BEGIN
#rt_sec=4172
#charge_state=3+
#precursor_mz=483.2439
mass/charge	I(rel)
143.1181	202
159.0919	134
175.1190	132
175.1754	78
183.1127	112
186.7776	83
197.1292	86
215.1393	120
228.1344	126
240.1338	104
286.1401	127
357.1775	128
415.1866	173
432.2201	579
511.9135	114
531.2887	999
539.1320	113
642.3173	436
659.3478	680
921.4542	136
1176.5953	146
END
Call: DGIEINFQVQER (high)
PTMs: none; Elemental formula: C62H98N18O22; Calculated mass: 1446.7103 Da; Precursor error: -0.3 ppm; Intensity explained: 61%; Cleavages seen: 6 of 11; From protein: Titin (Ttn, A2ASS6); Protein positions: 3188-3199; Observed mass: 1446.710 Da; Order not shown by the fragments: D1-I3, I5-F7, Q10-E11
What each peak is:
  531.2887 y(4)
  659.3478 y(5)
  432.2201 y(3)
  415.1866 b(4)
  175.1190 y(1)
  357.1775 int(EIN)
  286.1401 b(3)
  228.1344 int(IN)

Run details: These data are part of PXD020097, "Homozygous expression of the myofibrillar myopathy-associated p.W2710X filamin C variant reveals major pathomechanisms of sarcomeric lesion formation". The material is from Mus musculus. Sample conditions: material: soleus muscle fiber sarcoplasm, laser-microdissected; extract: tryptic digest. Cleavage enzyme: trypsin. Instrument for these spectra: Q Exactive.